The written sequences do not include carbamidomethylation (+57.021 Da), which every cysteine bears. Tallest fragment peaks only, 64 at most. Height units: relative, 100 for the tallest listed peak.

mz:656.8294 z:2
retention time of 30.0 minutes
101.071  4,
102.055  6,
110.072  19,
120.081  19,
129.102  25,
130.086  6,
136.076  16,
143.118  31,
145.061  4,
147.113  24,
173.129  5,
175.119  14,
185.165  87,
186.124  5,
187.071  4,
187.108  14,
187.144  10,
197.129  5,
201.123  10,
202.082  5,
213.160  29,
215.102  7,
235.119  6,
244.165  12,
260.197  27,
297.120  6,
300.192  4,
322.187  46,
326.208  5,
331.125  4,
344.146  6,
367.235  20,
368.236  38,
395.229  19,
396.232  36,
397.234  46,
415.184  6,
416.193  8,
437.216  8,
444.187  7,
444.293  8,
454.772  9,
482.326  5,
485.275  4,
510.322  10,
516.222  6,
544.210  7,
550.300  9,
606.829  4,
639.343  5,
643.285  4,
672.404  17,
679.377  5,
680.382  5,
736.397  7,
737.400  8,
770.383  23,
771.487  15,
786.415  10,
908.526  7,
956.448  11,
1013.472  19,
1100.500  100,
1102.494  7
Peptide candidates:
1) VISGGEGYIDFR (0.75)
2) VLSGGEGYIDFR (0.20)
The I/L forms fit the peaks equally well.
Precursor neutral mass: 1311.644 Da
Matched peaks (best match):
102.055: immonium E
120.081: immonium F
136.076: immonium Y
145.061: internal-SG
173.129: internal-IS-28
175.119: y1
185.165: a2
187.071: internal-GE
201.123: internal-IS
202.082: internal-SGG
213.160: b2
300.192: b3
322.187: y2
331.125: internal-SGGE
437.216: y3
550.300: y4
770.383: y6
956.448: y8
1013.472: y9
1100.500: y10

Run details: The sample material stems from Homo sapiens. Which fragmentation method? HCD.